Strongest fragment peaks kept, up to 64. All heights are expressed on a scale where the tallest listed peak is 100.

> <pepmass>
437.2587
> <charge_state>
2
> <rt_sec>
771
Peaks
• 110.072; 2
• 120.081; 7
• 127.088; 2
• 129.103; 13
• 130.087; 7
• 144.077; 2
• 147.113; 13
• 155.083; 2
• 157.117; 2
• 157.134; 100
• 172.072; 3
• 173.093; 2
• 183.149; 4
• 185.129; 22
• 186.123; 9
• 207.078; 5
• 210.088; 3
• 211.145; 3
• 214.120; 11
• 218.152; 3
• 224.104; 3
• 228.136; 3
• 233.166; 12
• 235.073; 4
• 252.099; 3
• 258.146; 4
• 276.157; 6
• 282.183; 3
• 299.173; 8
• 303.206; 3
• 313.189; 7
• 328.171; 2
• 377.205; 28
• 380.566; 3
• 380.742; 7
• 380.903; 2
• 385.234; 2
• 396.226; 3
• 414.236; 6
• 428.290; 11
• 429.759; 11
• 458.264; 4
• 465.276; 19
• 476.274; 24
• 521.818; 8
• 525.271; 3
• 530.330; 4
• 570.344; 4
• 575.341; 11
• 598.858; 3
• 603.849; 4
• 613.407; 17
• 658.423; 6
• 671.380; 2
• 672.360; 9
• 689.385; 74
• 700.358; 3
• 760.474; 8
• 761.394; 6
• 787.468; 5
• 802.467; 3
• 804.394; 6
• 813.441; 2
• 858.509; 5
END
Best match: AINVVTEK
Posterior probability: 0.99
Mods: none
Elemental formula: C38H68N10O13
Theoretical neutral mass: 872.4967 Da
Precursor mass error: +7.0 ppm
Cleavages seen: 7 of 7
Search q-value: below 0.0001
From protein: Tryptophanase (tnaA, Q729Z3)
Protein positions: 141-148
Neutral mass: 872.503 Da
Order not fixed by the main ion series: none
Peak annotations:
m/z 129.103: y1-H2O
m/z 130.087: y1-NH3
m/z 147.113: y1
m/z 157.134: a2
m/z 185.129: b2
m/z 186.123: internal-NV-CO
m/z 214.120: internal-NV
m/z 228.136: internal-IN
m/z 258.146: y2-H2O
m/z 276.157: y2
m/z 299.173: b3
m/z 313.189: internal-NVV
m/z 377.205: y3
m/z 414.236: internal-NVVT
m/z 458.264: y4-H2O
m/z 476.274: y4
m/z 575.341: y5
m/z 671.380: y6-H2O
m/z 672.360: y6-NH3
m/z 689.385: y6
m/z 802.467: y7

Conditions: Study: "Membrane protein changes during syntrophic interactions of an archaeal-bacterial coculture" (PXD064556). Organisms in this study: Nitratidesulfovibrio vulgaris str. Hildenborough and Methanococcus maripaludis S2. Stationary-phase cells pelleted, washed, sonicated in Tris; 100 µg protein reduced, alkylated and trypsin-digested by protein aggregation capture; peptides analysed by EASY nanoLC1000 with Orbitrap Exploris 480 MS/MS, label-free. The sample: material: whole cells; medium: CCMA medium, anaerobic, 37 °C; time: stationary phase. Digested with trypsin. Recorded with HCD fragmentation (instrument: Orbitrap Exploris 480).